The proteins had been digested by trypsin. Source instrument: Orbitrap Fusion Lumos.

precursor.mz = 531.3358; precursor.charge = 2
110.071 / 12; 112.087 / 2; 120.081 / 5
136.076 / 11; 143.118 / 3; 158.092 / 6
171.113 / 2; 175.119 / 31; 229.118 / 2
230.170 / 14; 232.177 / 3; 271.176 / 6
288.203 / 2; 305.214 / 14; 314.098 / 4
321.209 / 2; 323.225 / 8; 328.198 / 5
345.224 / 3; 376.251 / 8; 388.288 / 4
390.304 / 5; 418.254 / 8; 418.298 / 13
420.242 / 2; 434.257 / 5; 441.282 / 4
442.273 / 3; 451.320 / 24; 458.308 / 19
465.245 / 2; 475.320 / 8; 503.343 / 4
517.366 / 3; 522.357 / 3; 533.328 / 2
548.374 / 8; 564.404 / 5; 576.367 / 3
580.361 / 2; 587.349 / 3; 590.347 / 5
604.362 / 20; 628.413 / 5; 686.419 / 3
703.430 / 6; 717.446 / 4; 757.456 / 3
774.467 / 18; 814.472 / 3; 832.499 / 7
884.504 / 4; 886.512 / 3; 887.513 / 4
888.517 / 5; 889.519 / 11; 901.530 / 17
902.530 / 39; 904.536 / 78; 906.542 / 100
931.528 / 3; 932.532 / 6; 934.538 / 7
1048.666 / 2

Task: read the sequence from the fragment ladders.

The precursor, m/z 531.3358 with charge state 2+, has neutral mass 1060.657 Da.

y series, read from the C-terminus, beginning at water plus a proton (19.018):
y1 175.119: +156.101 = R
y2 288.203: +113.084 = L/I
y3 345.224: +57.021 = G
y4 458.308: +113.084 = L/I
y5 587.349: +129.041 = E
y6 686.419: +99.070 = V
From the end of the y ladder to the whole peptide (MH+): 375.25 = A with the terminal +304.21

b ladder, starting at 1.007 for a proton, read from the N-terminus:
b1 376.251: +375.244 = A with the terminal +304.21
b2 475.320: +99.069 = V
b3 604.362: +129.042 = E
b4 717.446: +113.084 = L/I
b5 774.467: +57.021 = G
From the final b ion to the full peptide (MH+, water subtracted): 269.19 = a gap that could be L/I + R

Answer: the peptide is [TMTpro]-AVEIGLR, with calculated mass 1060.657 Da. Telling L from I takes more than these masses.

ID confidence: 0.90
Close rivals: [TMTpro]-AVELGIR (prob. 0.05)
Assignments, taking the likeliest candidate: 175.119 is y(1) +R | 288.203 is y(2) +L | 345.224 is y(3) +G | 458.308 is y(4) +I | 587.349 is y(5) +E | 686.419 is y(6) +V | 376.251 is b(1) +[TMTpro]-A | 475.320 is b(2) +V | 604.362 is b(3) +E | 717.446 is b(4) +I | 774.467 is b(5) +G | 158.092 is y(1)-17 | 271.176 is y(2)-17 | 328.198 is y(3)-17 | 441.282 is y(4)-17 | 576.367 is a(3) | 112.087 is Imm-R-17 | 305.214 is cleaved tag